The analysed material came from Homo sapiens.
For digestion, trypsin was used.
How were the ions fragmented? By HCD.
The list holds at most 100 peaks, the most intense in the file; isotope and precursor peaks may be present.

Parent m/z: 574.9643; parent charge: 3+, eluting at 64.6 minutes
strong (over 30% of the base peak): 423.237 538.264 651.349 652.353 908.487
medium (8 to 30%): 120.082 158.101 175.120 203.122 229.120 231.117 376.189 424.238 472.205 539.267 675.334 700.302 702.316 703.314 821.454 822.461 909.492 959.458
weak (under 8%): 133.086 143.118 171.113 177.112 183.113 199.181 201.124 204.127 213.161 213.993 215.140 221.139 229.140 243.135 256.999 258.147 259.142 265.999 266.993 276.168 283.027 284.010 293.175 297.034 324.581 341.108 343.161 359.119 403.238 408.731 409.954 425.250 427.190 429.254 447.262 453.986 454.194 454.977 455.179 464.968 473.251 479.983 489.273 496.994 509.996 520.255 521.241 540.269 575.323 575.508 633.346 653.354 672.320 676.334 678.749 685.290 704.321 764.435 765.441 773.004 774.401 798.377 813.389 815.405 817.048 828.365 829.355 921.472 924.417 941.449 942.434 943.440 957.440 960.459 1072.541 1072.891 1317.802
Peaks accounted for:
mz,ion
175.120,y1
276.168,y2
423.237,y3
538.264,y4
651.349,y5
764.435,y6
821.454,y7
908.487,y8
231.117,b2
702.316,b6
815.405,b7
959.458,b9
1072.541,b10
259.142,y2-NH3
520.255,y4-H2O
521.241,y4-NH3
685.290,b6-NH3
798.377,b7-NH3
941.449,b9-H2O
942.434,b9-NH3
203.122,a2
143.118,internal GL-CO
171.113,internal GL
183.113,internal LS-H2O
201.124,internal LS
213.161,internal VI
215.140,internal IE-CO
229.120,internal DL
243.135,internal IE
258.147,internal LSG
343.161,internal NDL
359.119,internal END
376.189,internal IDF
472.205,internal IEND
489.273,internal LIDF
120.082,immonium F
204.127,a2 iso1
424.238,y3 iso1
539.267,y4 iso1
540.269,y4 iso2
652.353,y5 iso1
653.354,y5 iso2
703.314,b6 iso1
704.321,b6 iso2
765.441,y6 iso1
822.461,y7 iso1
909.492,y8 iso1
943.440,b9-NH3 iso1
960.459,b9 iso1
Suggested sequence: MVIENDLSGLIDFTR, probability 0.99
Molecular formula: C75H123N19O25S
Calculated monoisotopic mass: 1721.8658 Da
Matched intensity: 83%
Backbone bonds with an ion: 10 of 14
Source protein: Disabled homolog 2-interacting protein (DAB2IP, Q5VWQ8)
Residues: 685-699
Organism: Homo sapiens
Stretches of unproven order: M1-V2, I3-D6